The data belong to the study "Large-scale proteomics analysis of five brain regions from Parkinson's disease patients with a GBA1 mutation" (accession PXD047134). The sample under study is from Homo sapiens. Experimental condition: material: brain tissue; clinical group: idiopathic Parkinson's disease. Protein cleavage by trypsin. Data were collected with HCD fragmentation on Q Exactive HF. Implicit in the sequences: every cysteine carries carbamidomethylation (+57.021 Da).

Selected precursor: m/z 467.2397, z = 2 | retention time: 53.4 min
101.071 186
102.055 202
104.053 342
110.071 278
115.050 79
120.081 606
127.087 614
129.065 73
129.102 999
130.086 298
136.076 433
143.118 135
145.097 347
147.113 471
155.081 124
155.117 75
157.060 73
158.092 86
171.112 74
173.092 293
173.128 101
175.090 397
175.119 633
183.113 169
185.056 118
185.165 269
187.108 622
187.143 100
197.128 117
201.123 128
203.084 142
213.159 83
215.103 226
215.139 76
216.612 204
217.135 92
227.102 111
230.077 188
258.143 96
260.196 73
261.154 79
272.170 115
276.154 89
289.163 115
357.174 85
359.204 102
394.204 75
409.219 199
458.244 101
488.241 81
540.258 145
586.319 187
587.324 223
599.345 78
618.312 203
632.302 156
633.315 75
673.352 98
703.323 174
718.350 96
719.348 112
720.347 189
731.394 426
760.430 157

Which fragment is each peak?
102.055 imm E
104.053 imm M
129.102 y1-H2O
130.086 y1-NH3
147.113 y1
175.090 a2
203.084 b2
258.143 y2-H2O
276.154 y2
618.312 y5
731.394 y6

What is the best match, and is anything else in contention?
AMLNEVEK
P(correct): 0.99

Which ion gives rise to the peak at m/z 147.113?
m/z 147.113 corresponds to y1, i.e. the last residue (K), charge 1+.

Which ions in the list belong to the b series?
b2.